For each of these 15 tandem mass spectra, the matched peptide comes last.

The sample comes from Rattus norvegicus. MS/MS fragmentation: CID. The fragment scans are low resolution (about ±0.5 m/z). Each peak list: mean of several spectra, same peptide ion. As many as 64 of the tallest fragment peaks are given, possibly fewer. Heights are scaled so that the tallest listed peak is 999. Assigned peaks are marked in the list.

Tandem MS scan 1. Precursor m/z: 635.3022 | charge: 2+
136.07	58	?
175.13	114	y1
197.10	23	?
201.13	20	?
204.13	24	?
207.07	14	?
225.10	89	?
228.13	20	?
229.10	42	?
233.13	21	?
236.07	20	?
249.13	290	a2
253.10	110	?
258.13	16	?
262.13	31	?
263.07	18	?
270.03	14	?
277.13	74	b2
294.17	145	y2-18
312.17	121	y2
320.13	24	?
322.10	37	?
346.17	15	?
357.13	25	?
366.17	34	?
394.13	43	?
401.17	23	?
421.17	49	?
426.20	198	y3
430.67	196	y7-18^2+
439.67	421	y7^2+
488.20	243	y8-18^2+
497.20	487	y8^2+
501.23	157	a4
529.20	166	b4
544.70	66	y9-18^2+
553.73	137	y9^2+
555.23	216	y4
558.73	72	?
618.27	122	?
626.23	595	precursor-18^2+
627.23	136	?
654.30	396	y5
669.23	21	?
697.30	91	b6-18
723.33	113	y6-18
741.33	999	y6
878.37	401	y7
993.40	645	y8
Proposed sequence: YIDHSVENHR
ID confidence: 99%
Calculated monoisotopic mass: 1268.5898 Da | Bonds covered: 9 of 9 | Protein match: Cytochrome P450 2B3 (Cyp2b3, P13107) | Organism: Rattus norvegicus | Order taken from the database: none

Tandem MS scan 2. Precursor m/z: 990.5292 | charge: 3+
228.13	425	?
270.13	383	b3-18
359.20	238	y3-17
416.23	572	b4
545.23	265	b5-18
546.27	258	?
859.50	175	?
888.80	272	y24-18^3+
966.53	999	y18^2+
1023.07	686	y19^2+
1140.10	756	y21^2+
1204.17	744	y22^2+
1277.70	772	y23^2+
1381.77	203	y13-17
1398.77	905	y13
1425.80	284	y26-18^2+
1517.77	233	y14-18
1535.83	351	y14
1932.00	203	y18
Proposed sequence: TSVQFQSFLPTVVHPGDLQTQLAVQTK
ID confidence: 90%
Calculated monoisotopic mass: 2968.5658 Da | Bonds covered: 7 of 26 | Order taken from the database: T1-Q4, S7-F8, P10-V13, P15-K27

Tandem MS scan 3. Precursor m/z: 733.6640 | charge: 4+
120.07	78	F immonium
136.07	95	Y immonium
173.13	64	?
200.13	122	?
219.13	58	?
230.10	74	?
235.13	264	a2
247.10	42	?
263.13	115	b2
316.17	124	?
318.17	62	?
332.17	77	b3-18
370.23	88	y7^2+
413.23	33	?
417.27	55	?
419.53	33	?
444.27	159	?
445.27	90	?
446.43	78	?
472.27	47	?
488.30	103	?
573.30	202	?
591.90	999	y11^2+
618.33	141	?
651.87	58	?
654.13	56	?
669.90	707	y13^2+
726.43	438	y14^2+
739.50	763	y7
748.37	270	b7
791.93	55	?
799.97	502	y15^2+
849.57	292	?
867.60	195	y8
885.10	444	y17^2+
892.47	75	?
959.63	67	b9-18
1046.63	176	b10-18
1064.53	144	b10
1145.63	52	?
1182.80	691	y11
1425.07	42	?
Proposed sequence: YVSLEGVTQSVAVFLGVPFAKPPLGSLR
ID confidence: 90%
Calculated monoisotopic mass: 2930.6270 Da | Bonds covered: 10 of 27 | Protein match: Liver carboxylesterase 1F (Ces1f, Q64573) | Organism: Rattus norvegicus | Order taken from the database: Y1-V2, S3-V7, T8-S10, A12-V13, G16-V17, P18-A20, P22-R28

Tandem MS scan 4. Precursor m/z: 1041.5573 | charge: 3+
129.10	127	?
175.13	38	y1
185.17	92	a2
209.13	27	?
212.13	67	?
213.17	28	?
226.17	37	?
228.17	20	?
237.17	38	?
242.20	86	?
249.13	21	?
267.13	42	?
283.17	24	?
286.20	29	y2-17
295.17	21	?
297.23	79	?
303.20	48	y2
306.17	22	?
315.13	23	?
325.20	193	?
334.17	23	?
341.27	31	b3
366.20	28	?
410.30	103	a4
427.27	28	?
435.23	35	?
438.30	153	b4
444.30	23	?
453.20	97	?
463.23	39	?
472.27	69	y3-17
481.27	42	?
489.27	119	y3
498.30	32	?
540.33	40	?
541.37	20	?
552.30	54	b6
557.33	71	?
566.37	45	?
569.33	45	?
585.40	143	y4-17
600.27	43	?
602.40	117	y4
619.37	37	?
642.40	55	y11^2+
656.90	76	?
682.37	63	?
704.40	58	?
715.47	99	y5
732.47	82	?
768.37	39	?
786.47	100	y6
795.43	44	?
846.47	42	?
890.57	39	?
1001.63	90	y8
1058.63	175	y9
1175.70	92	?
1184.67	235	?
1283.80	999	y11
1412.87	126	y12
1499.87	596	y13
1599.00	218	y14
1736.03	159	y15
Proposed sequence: VLKPGGLLFFWEHVSEPQGSQALLWQR
ID confidence: 99%
Calculated monoisotopic mass: 3121.6502 Da | Bonds covered: 16 of 26 | Protein match: Thiol S-methyltransferase TMT1B (Tmt1b, Q562C4) | Organism: Rattus norvegicus | Order taken from the database: V1-K3, L7-E12, P17-Q18, S20-Q21

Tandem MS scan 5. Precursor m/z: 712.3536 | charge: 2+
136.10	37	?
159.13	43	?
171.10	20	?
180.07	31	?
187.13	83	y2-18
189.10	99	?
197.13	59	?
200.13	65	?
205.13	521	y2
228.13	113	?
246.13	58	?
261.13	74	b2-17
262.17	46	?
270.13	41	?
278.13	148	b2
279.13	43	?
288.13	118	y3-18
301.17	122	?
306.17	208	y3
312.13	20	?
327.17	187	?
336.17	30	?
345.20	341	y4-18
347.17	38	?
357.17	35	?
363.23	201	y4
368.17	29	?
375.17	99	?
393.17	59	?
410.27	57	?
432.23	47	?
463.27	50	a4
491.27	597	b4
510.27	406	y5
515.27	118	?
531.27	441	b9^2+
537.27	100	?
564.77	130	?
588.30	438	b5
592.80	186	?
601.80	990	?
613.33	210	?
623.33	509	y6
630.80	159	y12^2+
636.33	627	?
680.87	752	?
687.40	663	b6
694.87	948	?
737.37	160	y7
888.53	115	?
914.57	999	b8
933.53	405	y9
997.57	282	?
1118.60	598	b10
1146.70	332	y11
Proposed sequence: YNGRPVNLM[+15.9949]GTSV
ID confidence: 99%
Calculated monoisotopic mass: 1422.6925 Da | Bonds covered: 10 of 12 | Protein match: CDK5 regulatory subunit-associated protein 3 (Cdk5rap3, Q9JLH7) | Organism: Rattus norvegicus | Order taken from the database: G3-R4, S12-V13

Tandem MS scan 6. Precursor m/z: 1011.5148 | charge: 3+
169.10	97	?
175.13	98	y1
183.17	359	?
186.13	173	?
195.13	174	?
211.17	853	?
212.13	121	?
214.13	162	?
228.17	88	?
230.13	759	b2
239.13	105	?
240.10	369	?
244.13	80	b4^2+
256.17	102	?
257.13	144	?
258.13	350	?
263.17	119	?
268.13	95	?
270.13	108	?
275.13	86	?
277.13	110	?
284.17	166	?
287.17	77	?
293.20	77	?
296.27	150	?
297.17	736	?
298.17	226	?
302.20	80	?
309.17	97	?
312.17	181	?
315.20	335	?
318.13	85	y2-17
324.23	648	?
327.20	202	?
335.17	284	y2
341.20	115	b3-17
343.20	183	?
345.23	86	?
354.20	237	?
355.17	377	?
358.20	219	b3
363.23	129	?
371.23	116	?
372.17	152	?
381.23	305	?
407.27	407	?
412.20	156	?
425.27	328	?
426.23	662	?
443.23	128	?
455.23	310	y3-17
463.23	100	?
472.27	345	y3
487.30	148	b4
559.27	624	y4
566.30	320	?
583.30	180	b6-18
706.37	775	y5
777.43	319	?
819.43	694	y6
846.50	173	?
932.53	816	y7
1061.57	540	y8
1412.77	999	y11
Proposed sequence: TQQEGGVLPLLTSPAQGFFELLFSHC[+57.0215]R
ID confidence: 90%
Calculated monoisotopic mass: 3031.5226 Da | Bonds covered: 12 of 26 | Order taken from the database: T1-Q2, G5-Q16, G17-F19

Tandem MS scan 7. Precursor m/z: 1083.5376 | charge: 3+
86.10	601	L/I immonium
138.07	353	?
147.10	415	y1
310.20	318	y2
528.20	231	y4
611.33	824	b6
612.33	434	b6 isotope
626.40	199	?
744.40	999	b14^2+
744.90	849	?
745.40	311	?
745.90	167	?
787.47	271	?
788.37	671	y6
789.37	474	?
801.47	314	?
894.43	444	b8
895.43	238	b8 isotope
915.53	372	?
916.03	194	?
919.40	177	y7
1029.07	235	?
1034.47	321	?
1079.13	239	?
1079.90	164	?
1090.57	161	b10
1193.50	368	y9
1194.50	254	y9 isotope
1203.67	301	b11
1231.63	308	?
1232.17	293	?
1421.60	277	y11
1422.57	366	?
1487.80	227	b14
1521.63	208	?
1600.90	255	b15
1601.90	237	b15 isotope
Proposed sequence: YPPGPVPWPVLGNLLQVDLC[+57.0215]NMPYSMYK
ID confidence: 90%
Calculated monoisotopic mass: 3247.5909 Da | Bonds covered: 13 of 27 | Protein match: Cytochrome P450 2D3 (Cyp2d3, P12938) | Organism: Rattus norvegicus | Order taken from the database: Y1-V6, P7-W8, P9-V10, G12-L14, Q16-V17, D18-L19, C20-N21, P23-Y24, S25-M26

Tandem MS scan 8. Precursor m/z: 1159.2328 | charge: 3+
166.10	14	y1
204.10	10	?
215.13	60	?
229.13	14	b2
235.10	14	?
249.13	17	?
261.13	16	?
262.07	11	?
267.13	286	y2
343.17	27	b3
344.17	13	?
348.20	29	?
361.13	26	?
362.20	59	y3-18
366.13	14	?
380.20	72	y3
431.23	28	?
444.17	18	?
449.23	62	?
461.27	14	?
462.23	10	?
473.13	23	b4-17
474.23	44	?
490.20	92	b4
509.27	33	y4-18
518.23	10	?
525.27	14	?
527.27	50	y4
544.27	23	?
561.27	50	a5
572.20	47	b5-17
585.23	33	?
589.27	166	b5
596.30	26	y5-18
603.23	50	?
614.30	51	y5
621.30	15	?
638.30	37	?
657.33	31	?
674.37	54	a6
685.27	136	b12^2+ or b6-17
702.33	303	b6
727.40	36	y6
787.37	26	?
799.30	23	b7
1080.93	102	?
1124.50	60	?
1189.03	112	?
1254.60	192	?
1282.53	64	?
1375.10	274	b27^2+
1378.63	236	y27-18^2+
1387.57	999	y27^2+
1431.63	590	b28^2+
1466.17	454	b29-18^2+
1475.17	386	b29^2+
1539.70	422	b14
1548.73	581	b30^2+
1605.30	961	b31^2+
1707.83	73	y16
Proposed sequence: VENM[+15.9949]VIPTQGHFGISAATGGLADDHDVLSFLTF
ID confidence: 90%
Calculated monoisotopic mass: 3474.6766 Da | Bonds covered: 14 of 32 | Protein match: Protein ERGIC-53 (Lman1, Q62902) | Organism: Rattus norvegicus | Order taken from the database: V1-E2, T8-I14, S15-A17, T18-V27

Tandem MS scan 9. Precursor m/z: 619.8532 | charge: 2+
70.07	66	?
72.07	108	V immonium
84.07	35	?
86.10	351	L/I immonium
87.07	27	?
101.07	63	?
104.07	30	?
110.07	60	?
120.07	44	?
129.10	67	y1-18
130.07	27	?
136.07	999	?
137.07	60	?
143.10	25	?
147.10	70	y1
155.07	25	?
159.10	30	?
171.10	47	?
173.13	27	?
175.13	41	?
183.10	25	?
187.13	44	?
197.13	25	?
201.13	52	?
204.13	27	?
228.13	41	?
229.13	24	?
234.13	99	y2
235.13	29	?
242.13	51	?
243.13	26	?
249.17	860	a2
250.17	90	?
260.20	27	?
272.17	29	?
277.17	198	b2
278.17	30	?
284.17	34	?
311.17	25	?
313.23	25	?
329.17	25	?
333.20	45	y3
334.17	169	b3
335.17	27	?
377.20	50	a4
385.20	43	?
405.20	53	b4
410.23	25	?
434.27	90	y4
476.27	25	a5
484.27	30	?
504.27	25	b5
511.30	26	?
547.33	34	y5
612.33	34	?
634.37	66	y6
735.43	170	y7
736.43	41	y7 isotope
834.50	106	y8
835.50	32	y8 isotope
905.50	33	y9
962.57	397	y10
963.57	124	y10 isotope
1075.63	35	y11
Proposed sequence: YLGAVTSLTVSK
ID confidence: 99%
Calculated monoisotopic mass: 1237.6918 Da | Bonds covered: 11 of 11 | Protein match: Sodium/glucose cotransporter 2 (Slc5a2, P53792) | Organism: Rattus norvegicus | Order taken from the database: none

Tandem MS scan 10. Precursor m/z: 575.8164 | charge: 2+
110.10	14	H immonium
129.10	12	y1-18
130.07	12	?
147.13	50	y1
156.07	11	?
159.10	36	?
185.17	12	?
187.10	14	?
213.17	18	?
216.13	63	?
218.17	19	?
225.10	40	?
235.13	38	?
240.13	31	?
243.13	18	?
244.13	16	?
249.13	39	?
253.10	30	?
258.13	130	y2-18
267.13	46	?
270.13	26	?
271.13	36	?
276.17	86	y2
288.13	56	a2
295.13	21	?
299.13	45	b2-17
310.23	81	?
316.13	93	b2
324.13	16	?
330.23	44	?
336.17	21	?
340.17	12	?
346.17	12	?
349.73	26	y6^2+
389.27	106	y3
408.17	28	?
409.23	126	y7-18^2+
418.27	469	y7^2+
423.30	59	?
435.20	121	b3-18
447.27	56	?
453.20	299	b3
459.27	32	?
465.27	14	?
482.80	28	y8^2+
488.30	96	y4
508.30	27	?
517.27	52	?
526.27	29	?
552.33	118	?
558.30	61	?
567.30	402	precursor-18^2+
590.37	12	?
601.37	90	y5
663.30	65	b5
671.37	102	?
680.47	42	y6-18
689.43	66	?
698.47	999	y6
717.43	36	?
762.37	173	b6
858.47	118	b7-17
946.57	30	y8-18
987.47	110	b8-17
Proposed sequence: WEHPLVIEK
ID confidence: 99%
Calculated monoisotopic mass: 1149.6182 Da | Bonds covered: 8 of 8 | Protein match: Acyl-CoA dehydrogenase family member 11 (Acad11, B3DMA2) | Organism: Rattus norvegicus | Order taken from the database: none

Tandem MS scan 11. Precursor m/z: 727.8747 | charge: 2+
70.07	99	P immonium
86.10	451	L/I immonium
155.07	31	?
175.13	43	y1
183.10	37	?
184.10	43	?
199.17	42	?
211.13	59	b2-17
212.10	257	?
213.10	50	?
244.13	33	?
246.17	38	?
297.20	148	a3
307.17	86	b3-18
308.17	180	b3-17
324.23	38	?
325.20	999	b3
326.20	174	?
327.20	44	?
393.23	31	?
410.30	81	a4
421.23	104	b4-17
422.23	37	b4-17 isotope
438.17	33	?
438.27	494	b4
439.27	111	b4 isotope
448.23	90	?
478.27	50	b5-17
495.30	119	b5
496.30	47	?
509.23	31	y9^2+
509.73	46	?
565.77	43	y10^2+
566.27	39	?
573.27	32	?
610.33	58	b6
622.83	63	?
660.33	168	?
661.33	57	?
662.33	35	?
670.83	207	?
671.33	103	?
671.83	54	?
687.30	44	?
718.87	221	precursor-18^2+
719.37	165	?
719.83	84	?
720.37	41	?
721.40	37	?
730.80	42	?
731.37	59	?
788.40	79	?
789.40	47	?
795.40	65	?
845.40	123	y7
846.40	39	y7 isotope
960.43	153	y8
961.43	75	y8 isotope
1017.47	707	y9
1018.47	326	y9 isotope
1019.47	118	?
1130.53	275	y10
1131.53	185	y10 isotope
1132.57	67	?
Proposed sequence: VQPLGDM[+15.9949]GQQLPR
ID confidence: 90%
Calculated monoisotopic mass: 1453.7347 Da | Bonds covered: 5 of 12 | Protein match: Regulator of G-protein signaling 9 (Rgs9, P49805) | Organism: Rattus norvegicus | Order taken from the database: V1-P3, M7-P12

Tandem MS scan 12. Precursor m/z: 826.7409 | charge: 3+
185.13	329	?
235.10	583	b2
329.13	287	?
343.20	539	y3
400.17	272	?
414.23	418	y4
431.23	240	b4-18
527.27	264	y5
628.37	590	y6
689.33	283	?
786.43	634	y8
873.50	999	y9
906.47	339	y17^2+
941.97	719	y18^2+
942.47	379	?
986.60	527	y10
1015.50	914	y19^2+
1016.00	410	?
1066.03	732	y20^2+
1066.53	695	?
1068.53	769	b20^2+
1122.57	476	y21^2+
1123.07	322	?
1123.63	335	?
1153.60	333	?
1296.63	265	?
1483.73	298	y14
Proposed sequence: YALTFAEAQEAC[+57.0215]HLSSATIAAPR
ID confidence: 99%
Calculated monoisotopic mass: 2477.2009 Da | Bonds covered: 13 of 22 | Protein match: Neurocan core protein (Ncan, P55067) | Organism: Rattus norvegicus | Order taken from the database: Y1-A2, E7-Q9, E10-H13, S16-A17, A21-R23

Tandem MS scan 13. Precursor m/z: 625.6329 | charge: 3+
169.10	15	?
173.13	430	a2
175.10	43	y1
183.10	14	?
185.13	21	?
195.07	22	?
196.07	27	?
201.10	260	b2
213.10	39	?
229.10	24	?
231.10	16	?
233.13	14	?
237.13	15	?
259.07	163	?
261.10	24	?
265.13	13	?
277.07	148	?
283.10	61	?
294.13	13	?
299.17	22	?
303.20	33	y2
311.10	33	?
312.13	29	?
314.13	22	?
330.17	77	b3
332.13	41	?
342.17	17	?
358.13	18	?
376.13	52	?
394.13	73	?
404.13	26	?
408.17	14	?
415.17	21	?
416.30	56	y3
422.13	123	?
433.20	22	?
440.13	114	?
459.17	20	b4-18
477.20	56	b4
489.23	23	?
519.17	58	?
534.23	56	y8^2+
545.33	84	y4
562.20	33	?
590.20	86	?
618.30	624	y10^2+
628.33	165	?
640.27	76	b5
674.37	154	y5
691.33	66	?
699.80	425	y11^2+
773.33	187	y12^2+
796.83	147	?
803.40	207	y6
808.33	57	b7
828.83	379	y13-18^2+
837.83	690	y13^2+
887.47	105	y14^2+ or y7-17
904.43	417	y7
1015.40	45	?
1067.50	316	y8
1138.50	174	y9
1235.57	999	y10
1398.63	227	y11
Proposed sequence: TVEM[+15.9949]YPAYTEEELKR
ID confidence: 99%
Calculated monoisotopic mass: 1873.8768 Da | Bonds covered: 13 of 14 | Protein match: Nucleobindin-1 (Nucb1, Q63083) | Organism: Rattus norvegicus | Order taken from the database: T1-V2

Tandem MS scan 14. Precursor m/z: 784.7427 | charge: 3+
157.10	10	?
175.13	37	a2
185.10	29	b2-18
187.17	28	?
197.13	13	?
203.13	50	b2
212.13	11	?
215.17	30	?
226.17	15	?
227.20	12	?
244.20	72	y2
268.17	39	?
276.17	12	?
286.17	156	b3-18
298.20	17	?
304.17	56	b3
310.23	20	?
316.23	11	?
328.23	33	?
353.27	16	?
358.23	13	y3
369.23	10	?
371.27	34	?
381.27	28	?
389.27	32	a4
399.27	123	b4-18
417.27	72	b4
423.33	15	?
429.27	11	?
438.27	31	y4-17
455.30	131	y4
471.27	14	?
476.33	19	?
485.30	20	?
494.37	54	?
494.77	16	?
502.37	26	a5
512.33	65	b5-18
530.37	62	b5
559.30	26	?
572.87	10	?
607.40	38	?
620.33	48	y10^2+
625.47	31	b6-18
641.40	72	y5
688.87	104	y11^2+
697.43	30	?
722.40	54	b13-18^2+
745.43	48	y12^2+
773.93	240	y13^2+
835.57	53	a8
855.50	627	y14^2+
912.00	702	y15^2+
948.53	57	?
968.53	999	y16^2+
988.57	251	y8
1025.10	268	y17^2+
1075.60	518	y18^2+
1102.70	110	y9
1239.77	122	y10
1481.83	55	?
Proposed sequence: TTTILIYGLHHNPSYWPNPK
ID confidence: 99%
Calculated monoisotopic mass: 2351.2063 Da | Bonds covered: 15 of 19 | Protein match: Cytochrome P450 4A14 (Cyp4a14, P20817) | Organism: Rattus norvegicus | Order taken from the database: P13-Y15, P19-K20

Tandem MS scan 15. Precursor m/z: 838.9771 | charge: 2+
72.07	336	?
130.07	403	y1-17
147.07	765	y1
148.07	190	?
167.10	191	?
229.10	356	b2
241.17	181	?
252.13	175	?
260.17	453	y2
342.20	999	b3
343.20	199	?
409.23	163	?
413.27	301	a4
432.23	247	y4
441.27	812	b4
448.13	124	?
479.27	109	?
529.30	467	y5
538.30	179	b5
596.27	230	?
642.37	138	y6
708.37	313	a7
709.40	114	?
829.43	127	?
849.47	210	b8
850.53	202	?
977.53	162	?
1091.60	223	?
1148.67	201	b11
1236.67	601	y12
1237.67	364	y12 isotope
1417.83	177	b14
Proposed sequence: VELVPPTLGEIPTAIQ
ID confidence: 99%
Calculated monoisotopic mass: 1675.9396 Da | Bonds covered: 10 of 15 | Protein match: ATP synthase F(0) complex subunit g, mitochondrial (Atp5mg, Q6PDU7) | Organism: Rattus norvegicus | Order taken from the database: V1-E2, P6-L8, G9-E10, T13-A14